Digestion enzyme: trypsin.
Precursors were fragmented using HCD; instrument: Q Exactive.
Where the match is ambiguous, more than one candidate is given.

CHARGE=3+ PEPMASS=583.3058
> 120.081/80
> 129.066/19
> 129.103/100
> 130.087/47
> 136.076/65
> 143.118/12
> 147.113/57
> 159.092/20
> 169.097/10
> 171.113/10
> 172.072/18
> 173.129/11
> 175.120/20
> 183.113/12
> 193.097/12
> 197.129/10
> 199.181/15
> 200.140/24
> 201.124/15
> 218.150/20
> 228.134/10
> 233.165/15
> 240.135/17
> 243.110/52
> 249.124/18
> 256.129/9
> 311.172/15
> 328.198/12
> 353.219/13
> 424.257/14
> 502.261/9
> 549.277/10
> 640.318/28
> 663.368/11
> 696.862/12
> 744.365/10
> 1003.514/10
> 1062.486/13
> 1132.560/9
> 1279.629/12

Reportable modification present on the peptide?
No, none.

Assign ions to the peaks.
147.11: y1 +K; 218.15: y2 +A; 1003.51: y9; 502.26: y9²⁺; 1132.56: y10 +E; 1279.63: y11 +F; 640.32: y11²⁺; 696.86: y12²⁺ +I; 129.07: b2 +AG; 243.11: b3 +N; 129.10: y1-H2O; 130.09: y1-NH3; 200.14: y2-H2O; 201.12: y2-NH3; 172.07: internal-GN; 228.13: internal-NL; 120.08: imm F

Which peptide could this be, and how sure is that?
AGNLIFESLRDEANAK (99%)

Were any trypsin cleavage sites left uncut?
The number of missed sites is 1: after R10.

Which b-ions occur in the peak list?
b2 and b3.

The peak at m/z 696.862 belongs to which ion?
m/z 696.862 is identified as y12²⁺, representing the last 12 residues (IFESLRDEANAK), charge 2+.

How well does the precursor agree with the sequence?
Theoretical m/z = 583.3040, thus error = +3.1 ppm.